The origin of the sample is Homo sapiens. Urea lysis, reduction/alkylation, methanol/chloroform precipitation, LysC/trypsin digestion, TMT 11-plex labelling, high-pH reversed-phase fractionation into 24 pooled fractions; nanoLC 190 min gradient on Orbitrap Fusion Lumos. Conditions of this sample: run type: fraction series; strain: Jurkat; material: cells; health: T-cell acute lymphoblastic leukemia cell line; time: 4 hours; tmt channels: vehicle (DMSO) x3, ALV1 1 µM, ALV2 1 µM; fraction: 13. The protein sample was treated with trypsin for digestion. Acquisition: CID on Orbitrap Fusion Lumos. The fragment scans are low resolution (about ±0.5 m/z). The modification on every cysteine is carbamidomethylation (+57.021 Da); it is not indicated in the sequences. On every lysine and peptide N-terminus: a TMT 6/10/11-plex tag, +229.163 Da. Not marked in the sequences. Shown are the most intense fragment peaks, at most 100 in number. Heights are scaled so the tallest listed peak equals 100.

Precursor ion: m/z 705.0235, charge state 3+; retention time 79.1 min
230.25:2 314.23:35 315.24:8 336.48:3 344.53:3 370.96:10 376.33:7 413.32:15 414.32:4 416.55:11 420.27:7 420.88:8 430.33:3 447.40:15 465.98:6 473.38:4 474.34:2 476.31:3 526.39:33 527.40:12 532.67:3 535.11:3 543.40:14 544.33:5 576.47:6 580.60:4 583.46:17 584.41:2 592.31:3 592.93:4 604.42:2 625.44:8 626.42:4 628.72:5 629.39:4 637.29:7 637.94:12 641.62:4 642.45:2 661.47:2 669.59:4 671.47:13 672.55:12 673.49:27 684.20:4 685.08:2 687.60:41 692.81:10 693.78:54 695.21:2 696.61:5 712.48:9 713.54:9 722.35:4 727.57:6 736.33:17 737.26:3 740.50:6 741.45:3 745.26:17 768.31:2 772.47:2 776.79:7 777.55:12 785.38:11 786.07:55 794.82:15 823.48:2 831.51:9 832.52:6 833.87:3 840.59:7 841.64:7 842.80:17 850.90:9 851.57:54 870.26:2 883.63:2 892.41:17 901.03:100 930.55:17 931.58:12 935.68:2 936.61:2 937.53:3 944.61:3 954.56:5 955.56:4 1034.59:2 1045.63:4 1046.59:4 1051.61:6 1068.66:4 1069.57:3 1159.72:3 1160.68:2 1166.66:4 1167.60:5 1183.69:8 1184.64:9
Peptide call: EAIQCVDNNQSVLVSAH
Confidence: 99%
Modifications: only the fixed ones
Error: +0.7 ppm
Share of listed intensity explained: 37%
Source protein: Exosome RNA helicase MTR4 (MTREX, P42285)
Organism: Homo sapiens
Measured neutral mass: 2112.049 Da
Cleavage: one end was not made by the enzyme
Residues whose order the peaks leave open: E1-A2, S15-H17
Annotation: 314.23 (y(3)) | 413.32 (y(4)) | 414.32 (y(4) M+1) | 420.88 (y(8)^2) | 430.33 (b(2)) | 526.39 (y(5)) | 527.40 (y(5) M+1) | 543.40 (b(3)) | 544.33 (b(3) M+1) | 583.46 (y(11)-H2O^2) | 592.31 (y(11)^2) | 625.44 (y(6)) | 626.42 (y(6) M+1) | 671.47 (b(4)) | 712.48 (y(7)) | 745.26 (b(11)^2) | 786.07 (y(14)^2) | 794.82 (b(12)^2) | 831.51 (b(5)) | 840.59 (y(8)) | 842.80 (y(15)^2) | 850.90 (b(13)^2) | 930.55 (b(6)) | 931.58 (b(6) M+1) | 954.56 (y(9)) | 1045.63 (b(7)) | 1046.59 (b(7) M+1) | 1068.66 (y(10)) | 1159.72 (b(8)) | 1160.68 (b(8) M+1) | 1183.69 (y(11))